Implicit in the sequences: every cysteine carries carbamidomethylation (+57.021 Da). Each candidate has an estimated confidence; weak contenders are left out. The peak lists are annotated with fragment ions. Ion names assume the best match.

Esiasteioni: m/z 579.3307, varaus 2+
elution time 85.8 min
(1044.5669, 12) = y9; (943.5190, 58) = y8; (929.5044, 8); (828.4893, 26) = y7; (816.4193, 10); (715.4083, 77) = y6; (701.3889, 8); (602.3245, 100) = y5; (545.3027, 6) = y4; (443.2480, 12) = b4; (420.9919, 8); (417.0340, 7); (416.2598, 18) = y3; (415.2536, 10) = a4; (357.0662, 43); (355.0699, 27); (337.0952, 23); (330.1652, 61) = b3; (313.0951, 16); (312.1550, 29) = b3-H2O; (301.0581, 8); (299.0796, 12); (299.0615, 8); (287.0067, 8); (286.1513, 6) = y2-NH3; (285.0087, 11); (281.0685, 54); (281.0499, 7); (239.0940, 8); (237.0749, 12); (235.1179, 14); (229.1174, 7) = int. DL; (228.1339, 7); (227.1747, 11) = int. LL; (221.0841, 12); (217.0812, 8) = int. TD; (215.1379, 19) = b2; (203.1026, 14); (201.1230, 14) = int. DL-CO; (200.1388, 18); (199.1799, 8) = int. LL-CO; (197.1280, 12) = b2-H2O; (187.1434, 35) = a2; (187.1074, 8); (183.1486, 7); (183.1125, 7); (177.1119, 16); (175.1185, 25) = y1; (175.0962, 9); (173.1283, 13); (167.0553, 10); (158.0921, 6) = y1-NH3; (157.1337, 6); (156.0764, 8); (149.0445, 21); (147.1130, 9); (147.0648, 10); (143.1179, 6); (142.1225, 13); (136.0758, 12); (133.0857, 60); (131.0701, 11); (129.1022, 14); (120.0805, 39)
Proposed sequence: LTDLLGELQR - almost certain, 99%
Theoretical neutral mass: 1156.6452 Da
Explained intensity: 47%
Cleavages seen: 8 of 9
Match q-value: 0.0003
Neutral mass: 1156.647 Da
Termini: one end was not made by the enzyme
Order not shown by the fragments: L8-Q9

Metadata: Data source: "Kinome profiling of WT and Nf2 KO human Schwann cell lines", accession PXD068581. Taxon: Homo sapiens. The sample: strain: hTERT ipn02.3 2lambda Schwann cell line; material: cultured Schwann cells; genotype: NF2 knockout; clone: NF2 knockout clone 3; medium: DMEM with 10% fetal bovine serum; extract: multiplexed kinase inhibitor bead (MIB) enrichment. Protease used: trypsin. The measurements used Q Exactive HF as the mass spectrometer and HCD for fragmentation.